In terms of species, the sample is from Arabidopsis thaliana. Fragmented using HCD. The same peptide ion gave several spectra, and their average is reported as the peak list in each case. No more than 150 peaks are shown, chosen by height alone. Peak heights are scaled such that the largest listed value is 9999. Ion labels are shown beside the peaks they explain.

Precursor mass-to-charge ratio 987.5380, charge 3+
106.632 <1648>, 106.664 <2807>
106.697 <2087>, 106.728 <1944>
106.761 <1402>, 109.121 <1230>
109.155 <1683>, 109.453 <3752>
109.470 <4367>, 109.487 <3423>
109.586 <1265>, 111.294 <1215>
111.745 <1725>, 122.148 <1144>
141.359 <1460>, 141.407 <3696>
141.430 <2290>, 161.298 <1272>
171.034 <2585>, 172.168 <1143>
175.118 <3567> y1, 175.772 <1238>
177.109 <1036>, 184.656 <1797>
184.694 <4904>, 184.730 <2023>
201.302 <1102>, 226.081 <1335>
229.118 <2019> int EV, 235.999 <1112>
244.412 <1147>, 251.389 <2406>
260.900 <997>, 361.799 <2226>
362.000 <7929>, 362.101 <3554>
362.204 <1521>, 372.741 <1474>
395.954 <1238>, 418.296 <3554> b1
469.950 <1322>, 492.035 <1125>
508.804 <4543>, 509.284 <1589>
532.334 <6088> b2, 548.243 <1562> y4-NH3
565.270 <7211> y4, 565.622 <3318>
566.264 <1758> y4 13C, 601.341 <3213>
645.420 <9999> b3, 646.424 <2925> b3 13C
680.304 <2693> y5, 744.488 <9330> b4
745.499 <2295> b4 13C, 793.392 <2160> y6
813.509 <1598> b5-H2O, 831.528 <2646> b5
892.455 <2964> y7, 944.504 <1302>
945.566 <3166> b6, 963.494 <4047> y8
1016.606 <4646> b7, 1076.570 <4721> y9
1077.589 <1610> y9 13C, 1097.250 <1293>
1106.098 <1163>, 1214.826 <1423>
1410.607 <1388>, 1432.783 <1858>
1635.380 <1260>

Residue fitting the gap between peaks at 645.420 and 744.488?
The distance between the peaks is 99.068, which fits the residue mass of valine (V), 99.068.

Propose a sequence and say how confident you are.
(itraq8)-LNLVSNAQGEVVENLLAVLDNFER
Confidence in the match: very high

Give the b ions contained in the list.
b1, b2, b3, b4, b5, b6 and b7.